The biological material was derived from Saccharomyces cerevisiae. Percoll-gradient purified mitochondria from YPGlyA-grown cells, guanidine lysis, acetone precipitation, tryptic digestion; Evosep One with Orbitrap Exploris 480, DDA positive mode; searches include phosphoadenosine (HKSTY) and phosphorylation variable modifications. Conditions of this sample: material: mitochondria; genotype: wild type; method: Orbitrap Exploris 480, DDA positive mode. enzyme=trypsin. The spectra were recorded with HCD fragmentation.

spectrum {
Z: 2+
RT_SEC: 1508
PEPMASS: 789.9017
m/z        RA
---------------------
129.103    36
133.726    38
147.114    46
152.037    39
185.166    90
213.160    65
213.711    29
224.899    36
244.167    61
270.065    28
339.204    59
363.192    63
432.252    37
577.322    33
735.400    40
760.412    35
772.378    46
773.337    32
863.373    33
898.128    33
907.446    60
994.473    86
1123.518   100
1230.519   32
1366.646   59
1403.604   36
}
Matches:
- VLGSVESGN[Deamidated]SATISEK (prob. 98%)
Mods: deamidation on N9 | Molecular formula: C65H111N17O28 | Calculated mass: 1577.7784 Da | Explained intensity: 59% | Cleavages seen: 8 of 15 | From protein: Protein PET54 (PET54, P10834) | Residues: 21-36 | Protein's organism: Saccharomyces cerevisiae | Measured neutral mass: 1577.789 Da
Ions assigned: {"1123.518": "y11", "185.166": "a2", "994.473": "y10", "213.160": "b2", "363.192": "y3", "907.446": "y9", "339.204": "b4-H2O", "1366.646": "y14", "147.114": "y1", "735.400": "y7", "129.103": "y1-H2O", "577.322": "y5"}